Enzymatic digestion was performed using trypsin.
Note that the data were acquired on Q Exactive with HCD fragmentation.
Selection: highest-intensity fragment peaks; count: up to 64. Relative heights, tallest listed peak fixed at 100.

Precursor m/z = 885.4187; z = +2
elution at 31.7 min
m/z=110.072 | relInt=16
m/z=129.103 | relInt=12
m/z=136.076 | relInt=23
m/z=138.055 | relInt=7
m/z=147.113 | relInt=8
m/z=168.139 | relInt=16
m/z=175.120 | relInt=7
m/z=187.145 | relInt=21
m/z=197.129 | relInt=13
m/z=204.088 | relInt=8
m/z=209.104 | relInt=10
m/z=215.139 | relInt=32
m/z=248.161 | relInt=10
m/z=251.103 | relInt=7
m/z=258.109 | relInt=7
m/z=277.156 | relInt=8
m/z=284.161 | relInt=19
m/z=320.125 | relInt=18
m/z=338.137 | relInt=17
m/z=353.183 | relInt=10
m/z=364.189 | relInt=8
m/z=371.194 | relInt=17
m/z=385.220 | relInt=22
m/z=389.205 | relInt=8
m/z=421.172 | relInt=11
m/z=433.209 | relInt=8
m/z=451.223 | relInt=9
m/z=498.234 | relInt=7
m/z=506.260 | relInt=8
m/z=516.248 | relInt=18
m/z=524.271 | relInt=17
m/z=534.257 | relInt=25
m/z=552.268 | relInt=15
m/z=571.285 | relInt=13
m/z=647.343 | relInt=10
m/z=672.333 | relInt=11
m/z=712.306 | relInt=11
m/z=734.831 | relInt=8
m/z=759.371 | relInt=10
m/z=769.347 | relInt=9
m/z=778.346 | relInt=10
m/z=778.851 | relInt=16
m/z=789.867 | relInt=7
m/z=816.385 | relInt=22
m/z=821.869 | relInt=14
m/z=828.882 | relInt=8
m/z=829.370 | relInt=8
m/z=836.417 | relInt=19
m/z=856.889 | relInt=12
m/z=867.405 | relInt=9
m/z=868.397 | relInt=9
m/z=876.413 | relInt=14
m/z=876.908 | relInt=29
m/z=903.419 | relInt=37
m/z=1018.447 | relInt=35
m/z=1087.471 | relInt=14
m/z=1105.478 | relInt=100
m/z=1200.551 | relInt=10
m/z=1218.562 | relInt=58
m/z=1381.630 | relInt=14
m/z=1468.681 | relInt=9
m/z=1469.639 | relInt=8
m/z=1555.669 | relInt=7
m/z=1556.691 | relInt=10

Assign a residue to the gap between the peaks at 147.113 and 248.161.
It works out to 101.048, which fits threonine (T) (residue mass 101.048).

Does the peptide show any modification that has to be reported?
No reportable modification.

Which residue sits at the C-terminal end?
K (lysine).

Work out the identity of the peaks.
{"147.11": "y1", "248.16": "y2", "385.22": "y3", "571.29": "y5", "672.33": "y6", "759.37": "y7", "816.39": "y8", "903.42": "y9", "1018.45": "y10", "1105.48": "y11", "1218.56": "y12", "1381.63": "y13", "734.83": "y14++", "778.35": "y15++", "215.14": "b2", "389.21": "b4", "552.27": "b5", "867.41": "b8", "129.10": "y1-H2O", "1087.47": "y11-H2O", "1200.55": "y12-H2O", "769.35": "y15-H2O++", "197.13": "b2-H2O", "284.16": "b3-H2O", "371.19": "b4-H2O", "534.26": "b5-H2O", "647.34": "b6-H2O", "187.15": "a2", "524.27": "a5", "876.41": "prec-H2O++", "876.91": "prec-NH3++", "251.10": "int(SY)", "277.16": "int(YL)", "320.13": "int(SSY-H2O)", "338.14": "int(SSY)", "364.19": "int(SYL)", "451.22": "int(SSYL)", "110.07": "H immonium", "136.08": "Y immonium", "778.85": "y15++ isotope"}

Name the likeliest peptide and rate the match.
1) LTSSYLSDSGSTGEHTK (prob. 99%)

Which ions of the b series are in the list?
b2, b4, b5 and b8.